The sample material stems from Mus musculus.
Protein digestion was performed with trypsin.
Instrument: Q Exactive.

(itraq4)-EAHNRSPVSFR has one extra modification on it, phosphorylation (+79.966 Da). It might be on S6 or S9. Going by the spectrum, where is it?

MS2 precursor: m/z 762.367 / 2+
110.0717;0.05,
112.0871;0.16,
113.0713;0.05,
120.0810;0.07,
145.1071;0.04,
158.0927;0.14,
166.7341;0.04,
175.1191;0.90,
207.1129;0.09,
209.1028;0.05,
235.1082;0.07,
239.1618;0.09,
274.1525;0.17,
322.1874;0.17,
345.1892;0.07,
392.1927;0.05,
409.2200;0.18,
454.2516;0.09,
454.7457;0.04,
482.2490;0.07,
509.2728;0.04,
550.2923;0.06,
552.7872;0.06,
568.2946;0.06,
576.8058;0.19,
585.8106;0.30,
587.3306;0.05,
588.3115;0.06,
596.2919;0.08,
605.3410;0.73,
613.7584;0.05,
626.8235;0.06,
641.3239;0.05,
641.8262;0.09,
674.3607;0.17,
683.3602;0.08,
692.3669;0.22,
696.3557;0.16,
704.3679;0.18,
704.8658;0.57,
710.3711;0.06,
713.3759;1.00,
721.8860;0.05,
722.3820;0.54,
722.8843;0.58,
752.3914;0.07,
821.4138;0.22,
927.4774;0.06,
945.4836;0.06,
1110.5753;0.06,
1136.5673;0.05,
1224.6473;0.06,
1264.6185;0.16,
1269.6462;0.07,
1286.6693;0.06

Evidence: y3 at 409.2200 and y5 at 605.3410. Fits S6. Does not fit S9. It sits on S6: (itraq4)-EAHNRS(ph)PVSFR.

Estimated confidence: 99%
Peak annotations:
immonium H: 110.07
immonium R-NH3: 112.09
immonium F: 120.08
y1-NH3: 158.09
y1: 175.12
SF-CO internal: 207.11
AH internal: 209.10
SF internal: 235.11
b1: 274.15
y2: 322.19
b2: 345.19
y3-NH3: 392.19
y3: 409.22
a3: 454.25
b3: 482.25
b8-H3PO4(2+): 509.27
b9-H3PO4(2+): 552.79
a4: 568.29
y10-H3PO4(2+): 576.81
y5-H2O: 587.33
y5-NH3: 588.31
b4: 596.29
y5: 605.34
y6-H3PO4: 674.36
prec-H3PO4(2+): 713.38
b5: 752.39
b6-H3PO4: 821.41